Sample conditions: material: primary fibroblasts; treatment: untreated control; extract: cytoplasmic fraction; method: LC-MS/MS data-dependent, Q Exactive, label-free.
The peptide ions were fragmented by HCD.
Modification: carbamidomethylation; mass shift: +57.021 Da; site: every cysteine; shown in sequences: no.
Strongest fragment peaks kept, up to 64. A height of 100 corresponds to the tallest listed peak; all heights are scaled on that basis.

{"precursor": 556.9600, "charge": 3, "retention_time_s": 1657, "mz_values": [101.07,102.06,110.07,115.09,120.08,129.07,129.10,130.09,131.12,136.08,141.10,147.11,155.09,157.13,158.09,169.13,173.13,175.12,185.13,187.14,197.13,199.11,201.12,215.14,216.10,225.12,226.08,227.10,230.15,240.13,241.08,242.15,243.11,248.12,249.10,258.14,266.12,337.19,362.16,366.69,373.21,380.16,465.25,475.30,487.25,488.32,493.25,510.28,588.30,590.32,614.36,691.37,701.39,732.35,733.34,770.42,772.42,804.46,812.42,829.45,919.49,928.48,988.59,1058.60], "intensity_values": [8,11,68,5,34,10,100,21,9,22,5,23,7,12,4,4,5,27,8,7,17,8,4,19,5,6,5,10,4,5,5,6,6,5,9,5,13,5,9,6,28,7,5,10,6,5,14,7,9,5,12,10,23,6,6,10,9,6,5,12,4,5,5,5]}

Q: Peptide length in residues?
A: Residues: 14.

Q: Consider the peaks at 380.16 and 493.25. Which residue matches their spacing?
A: Here the gap is 113.09, a match for leucine or isoleucine (L/I) with its residue mass of 113.08.

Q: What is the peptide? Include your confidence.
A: HQNLKEFALTNPEK
Certainty: high

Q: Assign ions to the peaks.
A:
| m/z | ion |
|---|---|
| 101.07 | Q immonium |
| 102.06 | E immonium |
| 110.07 | H immonium |
| 120.08 | F immonium |
| 129.10 | y1-H2O |
| 130.09 | y1-NH3 |
| 147.11 | y1 |
| 248.12 | b2-H2O |
| 249.10 | b2-NH3 |
| 258.14 | y2-H2O |
| 266.12 | b2 |
| 362.16 | b3-H2O |
| 366.69 | b6-H2O 2+ |
| 373.21 | y3 |
| 380.16 | b3 |
| 465.25 | a4 |
| 487.25 | y4 |
| 493.25 | b4 |
| 588.30 | y5 |
| 772.42 | y7 |
| 919.49 | y8 |

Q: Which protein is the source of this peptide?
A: Nucleotide exchange factor SIL1 (SIL1, Q9H173), residues 32 to 45.

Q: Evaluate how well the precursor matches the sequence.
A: The computed m/z is 556.9616; the error is therefore -3.0 ppm.

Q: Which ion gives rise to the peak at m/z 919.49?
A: m/z 919.49 corresponds to y8, i.e. the last 8 residues (FALTNPEK), charge 1+.